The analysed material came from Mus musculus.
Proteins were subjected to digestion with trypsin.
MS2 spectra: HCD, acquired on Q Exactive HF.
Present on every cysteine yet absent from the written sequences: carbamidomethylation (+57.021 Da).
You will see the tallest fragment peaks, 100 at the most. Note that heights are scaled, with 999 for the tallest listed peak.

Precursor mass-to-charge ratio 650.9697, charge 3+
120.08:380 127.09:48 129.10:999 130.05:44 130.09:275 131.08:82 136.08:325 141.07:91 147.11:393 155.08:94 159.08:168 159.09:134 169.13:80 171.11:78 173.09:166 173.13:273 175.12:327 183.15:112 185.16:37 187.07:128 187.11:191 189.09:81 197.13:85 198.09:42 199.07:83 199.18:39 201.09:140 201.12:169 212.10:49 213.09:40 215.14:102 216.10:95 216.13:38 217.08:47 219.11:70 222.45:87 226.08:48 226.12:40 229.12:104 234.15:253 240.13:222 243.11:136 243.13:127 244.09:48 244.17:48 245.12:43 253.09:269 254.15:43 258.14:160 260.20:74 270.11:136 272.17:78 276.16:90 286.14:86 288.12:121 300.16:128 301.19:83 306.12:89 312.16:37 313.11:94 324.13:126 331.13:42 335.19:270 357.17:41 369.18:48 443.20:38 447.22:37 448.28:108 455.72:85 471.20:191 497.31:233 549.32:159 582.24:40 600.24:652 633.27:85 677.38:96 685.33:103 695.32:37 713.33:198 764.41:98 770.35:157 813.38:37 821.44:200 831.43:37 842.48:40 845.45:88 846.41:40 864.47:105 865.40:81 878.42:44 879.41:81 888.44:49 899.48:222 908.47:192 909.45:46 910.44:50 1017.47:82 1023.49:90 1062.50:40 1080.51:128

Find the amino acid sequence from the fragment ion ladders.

The precursor at m/z 650.9697, charge 3+, has a neutral mass of 1949.887 Da.

y series, reading in from the C-terminus, initial value water plus a proton (19.018):
y1 147.11: +128.09 = K
y2 234.15: +87.04 = S
y3 335.19: +101.04 = T
y4 448.28: +113.09 = L/I
y5 549.32: +101.04 = T
y6 677.38: +128.06 = Q
y7 764.41: +87.03 = S
y8 821.44: +57.03 = G
y9 908.47: +87.03 = S
y10 1023.49: +115.02 = D
y11 1080.51: +57.02 = G
Mass difference, last y ion to MH+: 870.38 = a gap of unknown composition

b series from the N-terminal end, starting value H+ (1.007):
b2 253.09: +252.08 = possibly D + H (order not shown)
b3 324.13: +71.04 = A
b4 471.20: +147.07 = F
b5 600.24: +129.04 = E
b6 713.33: +113.09 = L/I
b7 770.35: +57.02 = G

b 770.35 plus y 1080.51 differs from the neutral mass plus two protons by 101.04 = T

The steps fix <252.08>AFELGTGDSGSQTLTSK, where a mass stands for residues that they leave open. L stands for leucine or isoleucine, which have the same mass.

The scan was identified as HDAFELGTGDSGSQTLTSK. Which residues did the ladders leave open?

Gap 252.08 -> HD (252.086)
Peptide mass: 1949.897 Da (calculated).

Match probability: 99%
Peaks accounted for: Imm-F 120.08, y1-H2O 129.10, y1-NH3 130.09, y1 147.11, y3-H2O^2+ 159.09, internal-GTG-H2O 198.09, internal-GTG 216.10, y2-H2O 216.13, y2 234.15, b2 253.09, internal-ELG 300.16, b3-H2O 306.12, b3 324.13, internal-GTGD 331.13, y3 335.19, a4 443.20, internal-FELG 447.22, y4 448.28, b4 471.20, y5 549.32, b5 600.24, y6 677.38, a6 685.33, b6-H2O 695.32, b6 713.33, y7 764.41, b7 770.35, y8 821.44, y9 908.47, y10 1023.49, y11-H2O 1062.50, y11 1080.51